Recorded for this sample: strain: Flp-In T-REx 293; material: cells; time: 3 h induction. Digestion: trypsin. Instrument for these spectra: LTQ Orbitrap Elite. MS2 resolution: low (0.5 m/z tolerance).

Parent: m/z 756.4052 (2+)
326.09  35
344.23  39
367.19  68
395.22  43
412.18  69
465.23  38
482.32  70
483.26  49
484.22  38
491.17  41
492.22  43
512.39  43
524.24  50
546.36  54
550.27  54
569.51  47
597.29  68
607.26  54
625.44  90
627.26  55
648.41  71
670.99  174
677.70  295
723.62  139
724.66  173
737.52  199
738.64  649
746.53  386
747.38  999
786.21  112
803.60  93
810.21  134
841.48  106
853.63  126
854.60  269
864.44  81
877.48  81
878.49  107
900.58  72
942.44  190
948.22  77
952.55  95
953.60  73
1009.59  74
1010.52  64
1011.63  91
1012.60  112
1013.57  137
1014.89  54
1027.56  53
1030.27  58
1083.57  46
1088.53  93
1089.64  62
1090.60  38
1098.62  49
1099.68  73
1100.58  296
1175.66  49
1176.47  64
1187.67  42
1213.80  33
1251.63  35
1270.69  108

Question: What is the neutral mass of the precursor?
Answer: The calculation (m/z − 1.00728) × 2 returns 1510.796 Da.

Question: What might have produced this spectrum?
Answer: QLGISATMLNASSSK(+4)
P(correct): 99%

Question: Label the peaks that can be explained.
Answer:
* 747.38 = precursor-H2O++
* 1100.58 = y11 or b11
* 942.44 = y9
* 1013.57 = y10
* 1012.60 = b10-NH3
* 1270.69 = y13
* 841.48 = y8
* 1011.63 = b10-H2O
* 482.32 = b5-NH3
* 597.29 = y6
* 483.26 = y5
* 1187.67 = b12
* 465.23 = y5-H2O
* 1213.80 = y12

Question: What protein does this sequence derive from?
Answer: ATP-dependent DNA helicase Q1 (RECQL, P46063), residues 153 to 167.

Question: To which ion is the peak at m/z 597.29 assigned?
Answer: The peak at m/z 597.29 is y6: the last 6 residues (NASSSK), charge 1+.